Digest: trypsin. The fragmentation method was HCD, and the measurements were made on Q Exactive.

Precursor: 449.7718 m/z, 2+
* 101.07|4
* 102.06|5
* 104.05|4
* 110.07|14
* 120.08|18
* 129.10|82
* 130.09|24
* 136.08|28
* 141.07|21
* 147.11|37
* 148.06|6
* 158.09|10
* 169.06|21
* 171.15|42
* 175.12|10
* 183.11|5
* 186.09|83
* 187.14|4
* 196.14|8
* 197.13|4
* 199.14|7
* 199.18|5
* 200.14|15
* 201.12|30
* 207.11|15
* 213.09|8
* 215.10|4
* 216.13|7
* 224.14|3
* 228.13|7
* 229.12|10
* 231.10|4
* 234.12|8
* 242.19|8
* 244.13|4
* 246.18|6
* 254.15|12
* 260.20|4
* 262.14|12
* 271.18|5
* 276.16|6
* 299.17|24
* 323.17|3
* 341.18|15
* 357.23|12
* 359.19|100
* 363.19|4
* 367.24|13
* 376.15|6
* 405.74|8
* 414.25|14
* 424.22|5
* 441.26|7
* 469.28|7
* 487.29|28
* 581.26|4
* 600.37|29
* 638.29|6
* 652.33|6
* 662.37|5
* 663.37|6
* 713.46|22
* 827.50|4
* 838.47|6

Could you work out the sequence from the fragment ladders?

Charge 2+ and m/z 449.7718 put the neutral mass of the precursor at 897.529 Da.

The y series is read from the C-terminus and starts from water plus a proton (19.018):
y1 147.11: +128.09 = K
y2 262.14: +115.03 = D
y3 359.19: +97.05 = P
y4 487.29: +128.10 = K
y5 600.37: +113.08 = L/I
y6 713.46: +113.09 = L/I
y7 827.50: +114.04 = N
From the final y ion to the whole peptide (MH+): 71.04 = A

b ladder from the N-terminus, baseline proton = 1.007:
b2 186.09: +185.08 = a gap consistent with A + N, or G + Q
b3 299.17: +113.08 = L/I

Match = ANLLKPDK, mass (calc.) = 897.528 Da. The steps do not tell L from I, so the letters chosen there are not shown by the ladders.

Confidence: 99%
Peak annotations:
129.10 → y1-H2O
130.09 → y1-NH3
147.11 → y1
158.09 → a2
169.06 → b2-NH3
186.09 → b2
200.14 → internal NL-CO
213.09 → internal PD
228.13 → internal NL
242.19 → internal LK
244.13 → y2-H2O
262.14 → y2
271.18 → a3
299.17 → b3
341.18 → y3-H2O
357.23 → y6++
359.19 → y3
405.74 → y7-NH3++
414.25 → y7++
441.26 → prec-NH3++
469.28 → y4-H2O
487.29 → y4
600.37 → y5
713.46 → y6
827.50 → y7